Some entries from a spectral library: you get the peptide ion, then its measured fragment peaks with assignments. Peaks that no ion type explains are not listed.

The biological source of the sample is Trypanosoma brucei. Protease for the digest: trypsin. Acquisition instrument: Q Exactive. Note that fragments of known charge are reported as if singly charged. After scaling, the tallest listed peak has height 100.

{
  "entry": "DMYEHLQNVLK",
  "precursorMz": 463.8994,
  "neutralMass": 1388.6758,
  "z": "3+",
  "mzs": [102.055, 104.053, 110.072, 129.103, 130.087, 136.076, 147.113, 219.080, 247.074, 260.196, 430.174, 490.780, 543.257, 601.364, 714.452, 851.510, 1143.615],
  "intensities": [11, 9, 20, 38, 19, 100, 33, 39, 5, 9, 10, 3, 3, 7, 21, 29, 15],
  "ion": ["E immonium", "M immonium", "H immonium", "y1-H2O", "y1-NH3", "Y immonium", "y1", "a2", "b2", "y2", "int. YEH", "y8++", "int. YEHL", "y5", "y6", "y7", "y9"]
}
Reliability: 0.99